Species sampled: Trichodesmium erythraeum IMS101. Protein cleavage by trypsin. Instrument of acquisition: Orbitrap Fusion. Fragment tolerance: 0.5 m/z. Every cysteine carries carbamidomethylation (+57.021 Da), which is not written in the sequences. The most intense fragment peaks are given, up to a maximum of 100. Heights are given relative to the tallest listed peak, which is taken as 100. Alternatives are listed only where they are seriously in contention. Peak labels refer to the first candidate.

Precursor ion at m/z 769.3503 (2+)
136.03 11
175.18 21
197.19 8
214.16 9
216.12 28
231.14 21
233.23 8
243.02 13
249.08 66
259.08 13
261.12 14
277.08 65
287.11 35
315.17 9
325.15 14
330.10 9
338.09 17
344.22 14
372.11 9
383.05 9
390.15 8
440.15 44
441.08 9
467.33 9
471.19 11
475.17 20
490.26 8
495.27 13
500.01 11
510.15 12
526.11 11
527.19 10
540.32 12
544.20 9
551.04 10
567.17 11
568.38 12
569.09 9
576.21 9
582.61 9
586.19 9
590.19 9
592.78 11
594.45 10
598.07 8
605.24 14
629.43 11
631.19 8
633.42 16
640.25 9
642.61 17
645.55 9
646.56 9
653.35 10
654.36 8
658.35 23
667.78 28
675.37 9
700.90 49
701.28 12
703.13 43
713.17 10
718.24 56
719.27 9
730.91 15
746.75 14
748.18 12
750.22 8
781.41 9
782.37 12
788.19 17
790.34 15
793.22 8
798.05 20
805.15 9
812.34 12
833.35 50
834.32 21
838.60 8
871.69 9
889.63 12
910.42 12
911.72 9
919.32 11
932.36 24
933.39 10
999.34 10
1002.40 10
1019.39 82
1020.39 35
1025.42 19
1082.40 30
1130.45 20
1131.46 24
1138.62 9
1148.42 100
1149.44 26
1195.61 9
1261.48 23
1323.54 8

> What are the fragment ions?
imm. Y: 136.03
y1: 175.18
a2: 249.08
b2-H2O: 259.08
b2: 277.08
y2: 338.09
b3-H2O: 372.11
b3: 390.15
y3: 475.17
y8 2+: 510.15
y4-H2O: 586.19
y10 2+: 631.19
y5-NH3: 701.28
y5: 718.24
y5 M+1: 719.27
y6: 833.35
y6 M+1: 834.32
y7: 932.36
y7 M+1: 933.39
y8-NH3: 1002.40
y8: 1019.39
y8 M+1: 1020.39
y9-H2O: 1130.45
y9-NH3: 1131.46
y9: 1148.42
y9 M+1: 1149.44
y10: 1261.48

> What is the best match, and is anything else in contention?
EFIESVDNEHYR (prob. 99%)

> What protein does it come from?
Uncharacterized protein (Tery_2341, Q112L3), residues 86 to 97.

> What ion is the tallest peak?
That peak, m/z 1148.42, is y9: the last 9 residues (ESVDNEHYR), charge 1+.